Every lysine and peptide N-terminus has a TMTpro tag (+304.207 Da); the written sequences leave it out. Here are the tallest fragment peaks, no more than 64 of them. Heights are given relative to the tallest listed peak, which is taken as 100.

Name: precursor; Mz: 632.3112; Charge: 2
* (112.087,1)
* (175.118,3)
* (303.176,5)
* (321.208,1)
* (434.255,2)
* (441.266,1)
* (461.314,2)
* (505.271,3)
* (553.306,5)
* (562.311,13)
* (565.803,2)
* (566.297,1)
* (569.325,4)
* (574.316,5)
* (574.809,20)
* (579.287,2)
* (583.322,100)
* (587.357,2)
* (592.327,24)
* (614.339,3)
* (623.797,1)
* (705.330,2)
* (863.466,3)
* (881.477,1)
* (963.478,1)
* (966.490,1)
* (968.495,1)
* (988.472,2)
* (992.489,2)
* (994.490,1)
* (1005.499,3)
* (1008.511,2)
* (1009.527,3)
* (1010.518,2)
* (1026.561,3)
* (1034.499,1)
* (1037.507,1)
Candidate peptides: {"RGS(ph)FEAGR": "low, 55%"}
Explained peaks: 112.087 immonium R-NH3, 175.118 y1+, 303.176 y3+, 461.314 b1+, 579.287 y5+, 583.322 precursor-H3PO4++, 587.357 b3-H3PO4+, 623.797 precursor-NH3++, 705.330 y7-H3PO4+, 863.466 b5-H3PO4+

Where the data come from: The enzyme used for digestion was trypsin. Fragmentation method: HCD.